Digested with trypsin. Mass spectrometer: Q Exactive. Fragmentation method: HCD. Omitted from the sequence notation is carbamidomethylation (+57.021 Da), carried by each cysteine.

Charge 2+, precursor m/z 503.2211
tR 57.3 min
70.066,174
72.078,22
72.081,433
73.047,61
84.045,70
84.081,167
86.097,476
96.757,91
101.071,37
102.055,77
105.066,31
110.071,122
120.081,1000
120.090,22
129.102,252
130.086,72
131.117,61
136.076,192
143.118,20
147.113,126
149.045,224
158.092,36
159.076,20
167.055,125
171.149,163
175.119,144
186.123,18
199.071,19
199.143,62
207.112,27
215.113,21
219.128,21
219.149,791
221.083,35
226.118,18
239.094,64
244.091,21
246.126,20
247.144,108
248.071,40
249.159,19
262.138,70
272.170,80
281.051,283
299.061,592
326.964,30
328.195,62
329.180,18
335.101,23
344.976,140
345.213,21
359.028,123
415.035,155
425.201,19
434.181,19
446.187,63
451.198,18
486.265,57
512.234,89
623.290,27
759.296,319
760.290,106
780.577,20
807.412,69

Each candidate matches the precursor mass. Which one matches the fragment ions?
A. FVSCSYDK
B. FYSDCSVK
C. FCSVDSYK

A: FVSCSYDK. Series b and y, matched ions: 6 for A, 1 for B and 2 for C.

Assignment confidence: 99%
Assignments: 147.113 y1, 262.138 y2, 425.201 y3, 512.234 y4, 759.296 y6, 247.144 b2, 129.102 y1-H2O, 130.086 y1-NH3, 219.149 a2, 248.071 int(SC), 335.101 int(SCS), 72.081 immonium V, 84.081 immonium K-NH3, 120.081 immonium F, 136.076 immonium Y